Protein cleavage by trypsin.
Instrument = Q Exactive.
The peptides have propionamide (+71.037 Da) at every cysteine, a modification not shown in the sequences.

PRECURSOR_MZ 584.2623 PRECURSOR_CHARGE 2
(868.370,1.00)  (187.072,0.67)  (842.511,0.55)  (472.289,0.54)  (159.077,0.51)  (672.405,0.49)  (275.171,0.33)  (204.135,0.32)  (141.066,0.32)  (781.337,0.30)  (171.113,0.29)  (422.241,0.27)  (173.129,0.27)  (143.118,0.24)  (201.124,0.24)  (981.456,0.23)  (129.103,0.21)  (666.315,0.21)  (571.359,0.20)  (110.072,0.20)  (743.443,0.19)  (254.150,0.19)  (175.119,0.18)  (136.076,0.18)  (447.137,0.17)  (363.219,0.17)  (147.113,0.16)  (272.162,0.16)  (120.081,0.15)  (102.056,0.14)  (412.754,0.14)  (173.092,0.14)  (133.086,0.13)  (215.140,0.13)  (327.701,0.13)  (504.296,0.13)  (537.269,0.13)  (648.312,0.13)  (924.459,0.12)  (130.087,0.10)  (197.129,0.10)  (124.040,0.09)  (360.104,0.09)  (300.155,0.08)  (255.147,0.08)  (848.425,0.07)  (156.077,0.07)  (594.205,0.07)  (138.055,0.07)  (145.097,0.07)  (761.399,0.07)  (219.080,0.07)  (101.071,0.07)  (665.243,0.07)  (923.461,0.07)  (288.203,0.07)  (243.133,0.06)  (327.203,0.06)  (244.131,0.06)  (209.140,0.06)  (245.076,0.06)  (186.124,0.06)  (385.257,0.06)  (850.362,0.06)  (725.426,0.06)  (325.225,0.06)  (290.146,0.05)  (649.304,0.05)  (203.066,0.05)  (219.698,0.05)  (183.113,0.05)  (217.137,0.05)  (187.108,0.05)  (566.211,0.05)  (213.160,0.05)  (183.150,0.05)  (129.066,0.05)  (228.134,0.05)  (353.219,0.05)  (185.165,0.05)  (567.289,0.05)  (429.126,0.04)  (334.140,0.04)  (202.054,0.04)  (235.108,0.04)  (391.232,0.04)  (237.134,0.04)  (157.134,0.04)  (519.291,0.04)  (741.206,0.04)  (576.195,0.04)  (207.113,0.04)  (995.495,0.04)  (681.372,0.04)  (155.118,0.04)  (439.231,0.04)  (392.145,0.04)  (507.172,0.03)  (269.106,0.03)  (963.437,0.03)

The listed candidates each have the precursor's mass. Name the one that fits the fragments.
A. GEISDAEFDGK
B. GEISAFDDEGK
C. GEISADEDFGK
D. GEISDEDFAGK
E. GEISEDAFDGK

Answer: D
Tally of matched b and y ions: 8 for A, 7 for B, 7 for C, 11 for D and 8 for E.

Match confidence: 99%
Explained peaks:
y(1)	147.113
y(2)	204.135
y(3)	275.171
y(4)	422.241
y(5)	537.269
y(6)	666.315
y(7)	781.337
y(8)	868.370
y(9)	981.456
b(2)	187.072
b(3)	300.155
y(1)-H2O	129.103
y(1)-NH3	130.087
y(2)-H2O	186.124
y(2)-NH3	187.108
y(8)-H2O	850.362
y(9)-H2O	963.437
a(2)	159.077
a(3)	272.162
int. DFA	334.140
int. DED	360.104
int. EDF	392.145
int. SDED	447.137
int. DEDF	507.172
imm E	102.056
imm F	120.081